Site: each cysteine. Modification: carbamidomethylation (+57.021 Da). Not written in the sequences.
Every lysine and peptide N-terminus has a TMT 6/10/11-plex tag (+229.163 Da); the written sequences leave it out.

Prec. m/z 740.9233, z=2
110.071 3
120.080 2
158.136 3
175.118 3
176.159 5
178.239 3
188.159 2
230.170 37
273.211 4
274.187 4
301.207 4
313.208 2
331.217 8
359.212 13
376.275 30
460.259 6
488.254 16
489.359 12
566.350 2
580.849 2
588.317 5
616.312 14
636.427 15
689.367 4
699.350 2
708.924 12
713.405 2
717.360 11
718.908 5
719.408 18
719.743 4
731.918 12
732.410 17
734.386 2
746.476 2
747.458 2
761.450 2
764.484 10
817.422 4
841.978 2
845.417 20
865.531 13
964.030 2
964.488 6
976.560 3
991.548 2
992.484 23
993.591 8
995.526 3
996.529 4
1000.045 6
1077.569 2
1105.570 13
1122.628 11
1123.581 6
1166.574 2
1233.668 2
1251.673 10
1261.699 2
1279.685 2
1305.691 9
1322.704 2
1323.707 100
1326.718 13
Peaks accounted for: y1 at 376.275, y2 at 489.359, y3 at 636.427, y4 at 764.484, y5 at 865.531, y6 at 993.591, y7 at 1122.628, b1 at 359.212, b2 at 488.254, b3 at 616.312, b4 at 717.360, b5 at 845.417, b6 at 992.484, b7 at 1105.570, y4-18 at 746.476, y4-17 at 747.458, y6-17 at 976.560, b4-18 at 699.350, a1 at 331.217, a2 at 460.259, a3 at 588.317, a4 at 689.367, a5 at 817.422, a6 at 964.488, a7 at 1077.569, prec-18(2+) at 731.918, prec-17(2+) at 732.410, imm. F at 120.080, whole tag at 230.170
Putative IDs:
1. EEQTQFLK (prob. 99%)
Modified residues: only the fixed ones; Precursor mass error: -1.2 ppm; Protein's organism: Felis catus; Observed mass: 1479.832 Da; Order not shown by the fragments: none

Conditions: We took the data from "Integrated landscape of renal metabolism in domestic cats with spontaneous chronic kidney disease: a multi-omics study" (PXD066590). The sample material stems from Felis catus. Recorded for this sample: material: kidney cortex. Digestion of the proteins employed trypsin. Run on Orbitrap Fusion Lumos.